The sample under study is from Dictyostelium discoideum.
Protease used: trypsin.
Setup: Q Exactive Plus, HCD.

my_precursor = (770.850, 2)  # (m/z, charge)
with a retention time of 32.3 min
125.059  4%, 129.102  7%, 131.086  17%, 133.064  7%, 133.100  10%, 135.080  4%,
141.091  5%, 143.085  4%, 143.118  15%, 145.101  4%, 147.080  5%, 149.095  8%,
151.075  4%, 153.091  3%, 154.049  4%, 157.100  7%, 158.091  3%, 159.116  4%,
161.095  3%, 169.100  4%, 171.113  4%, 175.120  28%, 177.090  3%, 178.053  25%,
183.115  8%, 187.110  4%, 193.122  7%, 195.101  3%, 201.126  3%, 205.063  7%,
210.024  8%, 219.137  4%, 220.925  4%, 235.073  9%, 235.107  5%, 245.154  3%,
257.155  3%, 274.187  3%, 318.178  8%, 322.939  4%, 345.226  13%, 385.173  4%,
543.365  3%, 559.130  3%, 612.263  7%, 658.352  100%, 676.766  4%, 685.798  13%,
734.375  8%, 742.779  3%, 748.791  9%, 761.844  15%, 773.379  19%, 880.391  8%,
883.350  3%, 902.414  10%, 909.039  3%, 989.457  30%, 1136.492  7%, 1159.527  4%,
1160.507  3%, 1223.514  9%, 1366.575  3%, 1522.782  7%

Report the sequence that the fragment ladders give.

Precursor at m/z 770.850 and 2+, hence neutral mass 1539.685 Da.

y series, read from the C-terminus, starting from water plus a proton (19.018):
y1 175.120: +156.102 = R
y2 274.187: +99.067 = V
y3 345.226: +71.039 = A
y(n) 658.352: +313.126 = a gap (residues unknown)
y(n) 773.379: +115.027 = D
y(n) 902.414: +129.035 = E
y(n) 989.457: +87.043 = S
y(n) 1136.492: +147.035 = M(+15.99)
y(n) 1223.514: +87.022 = S
Delta mass, final y ion to intact peptide (MH+): 317.18 = a gap (residues unknown)

b fragments, read from the N-terminus, starting with one proton (1.007):
b2 171.113: +170.106 = perhaps A + V, or G + L/I (order unknown)
b3 318.178: +147.065 = F
b(n) 883.350: +565.172 = a gap (residues unknown)
b(n) 1366.575: +483.225 = a gap (residues unknown)
From the final b ion to the whole peptide (MH+ minus water): 156.11 = R

Sequence with mass gaps: [170.106]FSM[Oxidation]SED[313.126]AVR.

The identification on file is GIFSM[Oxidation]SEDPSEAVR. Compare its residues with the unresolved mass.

Gap 170.106 -> GI (170.106)
Gap 313.126 -> PSE (313.127)
Peptide mass: 1539.688 Da (calculated).

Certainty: confident, 99%
Fragment assignments: 658.352 y6, 989.457 y9, 175.120 y1, 773.379 y7, 761.844 p-H2O(2+), 143.118 a2, 345.226 y3, 685.798 y12(2+), 902.414 y8, 1223.514 y11, 235.073 int(SM[Oxidation]), 318.178 b3, 1136.492 y10, 612.263 y11(2+), 235.107 int(FS), 385.173 int(PSEA), 171.113 b2, 1159.527 y11-CH4SO, 1366.575 b13, 274.187 y2, 158.091 y1-NH3, 883.350 b8